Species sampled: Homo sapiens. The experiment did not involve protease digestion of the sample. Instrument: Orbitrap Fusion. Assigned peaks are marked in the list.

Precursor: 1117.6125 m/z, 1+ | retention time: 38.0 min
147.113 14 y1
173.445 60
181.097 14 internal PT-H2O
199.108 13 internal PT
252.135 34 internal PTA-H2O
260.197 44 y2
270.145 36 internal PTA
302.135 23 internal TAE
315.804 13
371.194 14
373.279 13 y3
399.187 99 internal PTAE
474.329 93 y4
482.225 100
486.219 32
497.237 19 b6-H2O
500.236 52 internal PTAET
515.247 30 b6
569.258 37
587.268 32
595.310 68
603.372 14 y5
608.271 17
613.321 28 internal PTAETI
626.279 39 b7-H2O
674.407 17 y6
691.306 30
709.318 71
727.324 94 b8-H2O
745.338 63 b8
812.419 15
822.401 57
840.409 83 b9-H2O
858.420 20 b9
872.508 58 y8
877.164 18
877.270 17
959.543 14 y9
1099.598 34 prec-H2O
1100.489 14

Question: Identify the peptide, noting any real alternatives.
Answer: GTSPTAETILK
Certainty: 0.99

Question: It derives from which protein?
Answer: Double-stranded RNA-binding protein Staufen homolog 1 (STAU1, O95793), residues 463 to 473.

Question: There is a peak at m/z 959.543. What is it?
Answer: The m/z 959.543 peak is y9, meaning the last 9 residues (SPTAETILK), charge 1+.